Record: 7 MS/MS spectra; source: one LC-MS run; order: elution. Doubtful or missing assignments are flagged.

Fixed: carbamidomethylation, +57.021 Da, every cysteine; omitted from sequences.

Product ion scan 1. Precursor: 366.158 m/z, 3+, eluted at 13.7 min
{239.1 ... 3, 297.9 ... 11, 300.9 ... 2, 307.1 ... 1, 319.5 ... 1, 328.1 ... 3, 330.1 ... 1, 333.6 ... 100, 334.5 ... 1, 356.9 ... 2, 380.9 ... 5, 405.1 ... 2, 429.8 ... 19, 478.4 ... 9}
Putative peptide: unknown

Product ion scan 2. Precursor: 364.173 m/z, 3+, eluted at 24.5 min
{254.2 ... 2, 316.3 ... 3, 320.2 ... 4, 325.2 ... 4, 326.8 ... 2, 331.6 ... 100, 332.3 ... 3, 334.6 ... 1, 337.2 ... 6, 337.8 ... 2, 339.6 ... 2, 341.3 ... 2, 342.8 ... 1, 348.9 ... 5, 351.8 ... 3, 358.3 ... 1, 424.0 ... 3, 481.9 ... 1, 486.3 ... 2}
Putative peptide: KDSQEQNNK
Chance of being right: 40%
Annotation: nothing assigned

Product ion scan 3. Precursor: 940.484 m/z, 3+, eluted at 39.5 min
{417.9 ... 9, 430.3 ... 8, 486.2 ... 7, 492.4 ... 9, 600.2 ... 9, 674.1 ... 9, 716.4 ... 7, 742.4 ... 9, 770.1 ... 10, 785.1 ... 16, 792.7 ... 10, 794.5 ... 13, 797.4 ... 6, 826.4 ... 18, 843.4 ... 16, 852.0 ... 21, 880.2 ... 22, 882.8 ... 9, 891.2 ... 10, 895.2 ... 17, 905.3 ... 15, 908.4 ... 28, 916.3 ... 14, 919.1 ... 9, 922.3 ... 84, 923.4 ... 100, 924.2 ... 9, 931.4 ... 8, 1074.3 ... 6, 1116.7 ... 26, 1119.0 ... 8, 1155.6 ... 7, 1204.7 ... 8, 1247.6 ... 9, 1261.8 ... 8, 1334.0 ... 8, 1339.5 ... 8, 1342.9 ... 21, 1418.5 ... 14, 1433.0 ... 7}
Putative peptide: no peptide assigned

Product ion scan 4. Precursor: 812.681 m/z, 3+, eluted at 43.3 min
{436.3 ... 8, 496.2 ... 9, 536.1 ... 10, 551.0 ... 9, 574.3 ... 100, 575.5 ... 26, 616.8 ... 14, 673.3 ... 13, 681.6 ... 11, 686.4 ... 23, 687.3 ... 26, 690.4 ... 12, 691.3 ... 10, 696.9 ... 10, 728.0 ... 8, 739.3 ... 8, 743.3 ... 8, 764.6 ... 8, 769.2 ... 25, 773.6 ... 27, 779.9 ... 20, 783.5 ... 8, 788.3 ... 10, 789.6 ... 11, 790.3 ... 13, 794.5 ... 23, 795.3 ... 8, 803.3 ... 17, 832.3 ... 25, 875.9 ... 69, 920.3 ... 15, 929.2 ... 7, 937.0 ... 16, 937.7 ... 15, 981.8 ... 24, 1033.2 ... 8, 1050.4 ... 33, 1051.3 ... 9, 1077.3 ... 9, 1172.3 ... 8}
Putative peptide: no confident match

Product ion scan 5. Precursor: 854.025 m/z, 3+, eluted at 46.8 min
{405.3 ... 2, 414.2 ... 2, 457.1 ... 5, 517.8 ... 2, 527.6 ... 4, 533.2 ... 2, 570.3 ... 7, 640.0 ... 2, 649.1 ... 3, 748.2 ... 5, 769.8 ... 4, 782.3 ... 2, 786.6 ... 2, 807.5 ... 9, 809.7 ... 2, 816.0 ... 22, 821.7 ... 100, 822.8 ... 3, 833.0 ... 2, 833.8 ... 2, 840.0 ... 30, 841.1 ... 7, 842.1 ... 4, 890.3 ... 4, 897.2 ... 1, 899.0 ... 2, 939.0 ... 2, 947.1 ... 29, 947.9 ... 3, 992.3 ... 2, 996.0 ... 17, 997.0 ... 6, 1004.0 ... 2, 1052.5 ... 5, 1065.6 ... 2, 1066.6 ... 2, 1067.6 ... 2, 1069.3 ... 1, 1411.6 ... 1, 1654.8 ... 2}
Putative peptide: no confident match

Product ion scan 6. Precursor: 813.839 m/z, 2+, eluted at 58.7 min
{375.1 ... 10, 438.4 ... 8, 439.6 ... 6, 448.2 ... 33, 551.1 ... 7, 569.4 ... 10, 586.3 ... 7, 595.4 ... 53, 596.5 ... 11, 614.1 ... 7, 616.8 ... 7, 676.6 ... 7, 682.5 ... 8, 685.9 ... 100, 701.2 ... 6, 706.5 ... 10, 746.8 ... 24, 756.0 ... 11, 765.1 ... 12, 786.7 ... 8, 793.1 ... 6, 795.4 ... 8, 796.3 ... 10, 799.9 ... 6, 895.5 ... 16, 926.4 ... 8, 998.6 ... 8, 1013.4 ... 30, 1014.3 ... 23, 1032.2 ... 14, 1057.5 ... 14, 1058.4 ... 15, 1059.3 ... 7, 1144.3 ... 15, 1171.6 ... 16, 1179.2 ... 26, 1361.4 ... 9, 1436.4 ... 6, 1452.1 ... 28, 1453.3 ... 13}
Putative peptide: unassigned

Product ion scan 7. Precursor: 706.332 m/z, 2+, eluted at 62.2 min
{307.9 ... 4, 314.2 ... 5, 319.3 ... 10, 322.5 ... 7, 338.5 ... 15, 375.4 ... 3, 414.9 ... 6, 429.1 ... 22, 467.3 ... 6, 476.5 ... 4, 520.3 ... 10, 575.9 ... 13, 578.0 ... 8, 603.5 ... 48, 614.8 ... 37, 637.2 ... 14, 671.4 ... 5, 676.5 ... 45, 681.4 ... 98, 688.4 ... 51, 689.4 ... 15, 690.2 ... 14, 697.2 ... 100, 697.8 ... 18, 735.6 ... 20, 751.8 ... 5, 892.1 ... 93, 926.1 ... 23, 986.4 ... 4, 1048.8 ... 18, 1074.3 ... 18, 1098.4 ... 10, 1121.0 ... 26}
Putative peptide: no reliable match

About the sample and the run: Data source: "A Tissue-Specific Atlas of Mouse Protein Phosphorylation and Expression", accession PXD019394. The sample derives from Mus musculus. Digested with trypsin. The peptide ions were fragmented by CID; the mass spectrometer was LTQ Orbitrap. Fragments were measured at unit resolution, so match them within 0.5 m/z.